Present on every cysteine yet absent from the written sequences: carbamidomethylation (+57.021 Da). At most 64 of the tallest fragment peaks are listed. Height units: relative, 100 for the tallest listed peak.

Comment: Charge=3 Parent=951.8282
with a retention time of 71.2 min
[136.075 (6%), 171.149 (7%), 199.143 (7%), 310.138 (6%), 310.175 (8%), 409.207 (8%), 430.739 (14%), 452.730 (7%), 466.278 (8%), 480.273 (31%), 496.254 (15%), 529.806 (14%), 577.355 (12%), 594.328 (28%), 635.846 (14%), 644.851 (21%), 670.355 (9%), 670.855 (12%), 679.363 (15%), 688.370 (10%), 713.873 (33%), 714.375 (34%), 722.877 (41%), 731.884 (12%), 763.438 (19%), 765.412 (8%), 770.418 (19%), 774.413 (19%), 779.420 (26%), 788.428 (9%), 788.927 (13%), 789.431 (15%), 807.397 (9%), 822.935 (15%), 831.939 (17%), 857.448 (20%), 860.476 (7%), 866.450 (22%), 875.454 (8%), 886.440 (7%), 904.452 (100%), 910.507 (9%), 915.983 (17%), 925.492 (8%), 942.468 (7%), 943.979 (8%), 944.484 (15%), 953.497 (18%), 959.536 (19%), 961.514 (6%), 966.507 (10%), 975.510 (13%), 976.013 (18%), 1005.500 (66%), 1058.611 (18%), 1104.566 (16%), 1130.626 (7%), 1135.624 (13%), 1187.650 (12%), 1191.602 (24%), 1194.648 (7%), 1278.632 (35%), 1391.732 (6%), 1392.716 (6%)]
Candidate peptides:
1. IGLRHPDAVVETSSLSSVTPPDVWYK, probability 0.99
Mods: none; Error: -2.8 ppm; Cleavages seen: 17 of 25; Observed mass: 2852.463 Da
Labelled peaks: Y immonium (136.075), internal VV-CO (171.149), internal VV (199.143), internal PPD (310.138), y2 (310.175), internal PPDV (409.207), b8++ (430.739), y7++ (452.730), b9++ (480.273), y3 (496.254), b10++ (529.806), b5 (577.355), b11++ (594.328), b12-H2O++ (635.846), b12++ (644.851), b13-H2O++ (679.363), b13++ (688.370), b14-H2O++ (722.877), b14++ (731.884), b15-H2O++ (779.420), b15++ (788.428), b15++ isotope (788.927), b7 (789.431), y6 (807.397), b16-H2O++ (822.935), b16++ (831.939), b8 (860.476), b17-H2O++ (866.450), b17++ (875.454), y7-H2O (886.440), y7 (904.452), b18-H2O++ (915.983), b9 (959.536), b19-H2O++ (966.507), b19++ (975.510), b19++ isotope (976.013), y8 (1005.500), b10 (1058.611), y9 (1104.566), b11 (1187.650), y10 (1191.602), y11 (1278.632)

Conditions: The specimen is from Homo sapiens. Sample details: extract: whole proteome; method: triplex SILAC (light/medium/heavy), basic reversed-phase fractionation, Q Exactive; silac mix: light lenalidomide 1 uM, medium lenalidomide 10 uM, heavy DMSO; fraction: 16. The protease here was trypsin. Precursor fragmentation: HCD.